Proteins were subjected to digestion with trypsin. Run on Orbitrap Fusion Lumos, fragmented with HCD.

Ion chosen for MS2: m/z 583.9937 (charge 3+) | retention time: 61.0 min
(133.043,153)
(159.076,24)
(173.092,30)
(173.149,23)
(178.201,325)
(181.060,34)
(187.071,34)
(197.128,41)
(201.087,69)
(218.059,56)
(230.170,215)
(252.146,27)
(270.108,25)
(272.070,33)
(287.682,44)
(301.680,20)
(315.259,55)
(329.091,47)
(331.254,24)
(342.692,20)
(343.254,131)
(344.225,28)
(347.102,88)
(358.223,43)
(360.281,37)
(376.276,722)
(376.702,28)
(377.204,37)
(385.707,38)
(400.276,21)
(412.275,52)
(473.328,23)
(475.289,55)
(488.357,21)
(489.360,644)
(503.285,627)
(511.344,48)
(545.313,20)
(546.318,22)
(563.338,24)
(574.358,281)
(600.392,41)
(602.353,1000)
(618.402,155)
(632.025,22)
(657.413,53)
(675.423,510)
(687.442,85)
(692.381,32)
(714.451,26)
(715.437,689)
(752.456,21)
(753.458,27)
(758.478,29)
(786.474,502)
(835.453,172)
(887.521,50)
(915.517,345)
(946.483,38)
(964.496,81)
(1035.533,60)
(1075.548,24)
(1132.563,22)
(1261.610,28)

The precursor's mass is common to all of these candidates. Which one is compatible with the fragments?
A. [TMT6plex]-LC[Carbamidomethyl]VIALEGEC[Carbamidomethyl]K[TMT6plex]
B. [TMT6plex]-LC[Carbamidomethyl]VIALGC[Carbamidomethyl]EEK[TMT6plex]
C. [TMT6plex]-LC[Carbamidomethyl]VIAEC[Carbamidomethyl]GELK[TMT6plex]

Candidate C, [TMT6plex]-LC[Carbamidomethyl]VIAEC[Carbamidomethyl]GELK[TMT6plex].

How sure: 0.99
Fragment assignments: {"y1": 376.276, "y2": 489.360, "y3": 618.402, "y4": 675.423, "y5": 835.453, "y6": 964.496, "y7": 1035.533, "b1": 343.254, "b2": 503.285, "b3": 602.353, "b4": 715.437, "b5": 786.474, "b6": 915.517, "b7": 1075.548, "b8": 1132.563, "b9": 1261.610, "y3-H2O": 600.392, "y4-H2O": 657.413, "y6-H2O": 946.483, "a1": 315.259, "a2": 475.289, "a3": 574.358, "a4": 687.442, "a5": 758.478, "a6": 887.521, "internal GE-CO": 159.076, "internal AE-CO": 173.092, "internal GE": 187.071, "internal AE": 201.087, "internal C[Carbamidomethyl]G": 218.059, "internal EC[Carbamidomethyl]G-H2O": 329.091, "internal EC[Carbamidomethyl]G": 347.102, "imm. C(cam)": 133.043, "whole tag": 230.170}